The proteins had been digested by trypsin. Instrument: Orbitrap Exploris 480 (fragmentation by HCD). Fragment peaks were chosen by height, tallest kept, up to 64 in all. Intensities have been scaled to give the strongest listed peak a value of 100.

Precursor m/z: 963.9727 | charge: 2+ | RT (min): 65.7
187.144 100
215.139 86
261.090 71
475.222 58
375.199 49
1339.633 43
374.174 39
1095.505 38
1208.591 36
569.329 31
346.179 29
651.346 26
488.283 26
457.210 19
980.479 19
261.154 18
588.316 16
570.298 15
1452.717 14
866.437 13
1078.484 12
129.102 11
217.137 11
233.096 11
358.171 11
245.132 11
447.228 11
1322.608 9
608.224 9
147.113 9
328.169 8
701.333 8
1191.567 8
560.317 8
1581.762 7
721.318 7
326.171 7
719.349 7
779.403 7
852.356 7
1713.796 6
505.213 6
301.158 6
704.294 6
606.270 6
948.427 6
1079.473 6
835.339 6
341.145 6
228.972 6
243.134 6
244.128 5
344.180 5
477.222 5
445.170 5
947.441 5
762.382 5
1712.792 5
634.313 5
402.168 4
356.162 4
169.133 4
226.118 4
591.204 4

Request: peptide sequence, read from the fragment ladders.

A precursor at m/z 963.9727 with charge 2+ means a neutral mass of 1925.931 Da.

y fragments, read from the C-terminus, starting with one water and one proton (19.018):
y1 147.113: +128.095 = K
y2 261.154: +114.041 = N
y3 375.199: +114.045 = N
y4 488.283: +113.084 = L/I
y5 651.346: +163.063 = Y
y6 779.403: +128.057 = Q
y7 866.437: +87.034 = S
y8 980.479: +114.042 = N
y9 1095.505: +115.026 = D
y10 1208.591: +113.086 = L/I
y11 1339.633: +131.042 = M
y12 1452.717: +113.084 = L/I
y13 1581.762: +129.045 = E
y14 1712.792: +131.030 = M
Last y -> MH+ (whole peptide): 214.15 = a gap that fits L/I + T (order open)

Take a proton (1.007) as the start and read the b series from the N-terminus:
b2 215.139: +214.132 = a gap that fits L/I + T (order open)
b3 346.179: +131.040 = M
b4 475.222: +129.043 = E
b6 719.349: +244.127 = a gap that fits F + P, or L/I + M (order open)

Putting the steps together: [gap 214.132]MELMLDNSQYLNNK. This is not a full sequence. L = Leu or Ile.

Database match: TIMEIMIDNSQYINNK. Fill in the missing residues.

TI weighs 214.132, for the gap of 214.132.
Whole peptide: calculated 1925.923 Da, measured 1925.931.

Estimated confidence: confident, 99%
Annotated peaks: y1-18 = 129.102, y1 = 147.113, a2 = 187.144, b2 = 215.139, int IM-28 = 217.137, int ME-28 = 233.096, int EI = 243.134, y2-17 = 244.128, int IM = 245.132, int ME = 261.090, y2 = 261.154, b3-18 = 328.169, b3 = 346.179, int IME-18 = 356.162, y3-17 = 358.171, int IME = 374.174, y3 = 375.199, int DNSQ = 445.170, a4 = 447.228, b4-18 = 457.210, b4 = 475.222, y4 = 488.283, int MEIM = 505.213, b5-18 = 570.298, y5-17 = 634.313, y5 = 651.346, b6-18 = 701.333, b6 = 719.349, y6-17 = 762.382, y6 = 779.403, y7 = 866.437, y8 = 980.479, y9-17 = 1078.484, y9 = 1095.505, y10-17 = 1191.567, y10 = 1208.591, y11-17 = 1322.608, y11 = 1339.633, y12 = 1452.717, y13 = 1581.762, y14 = 1712.792, y14 13C = 1713.796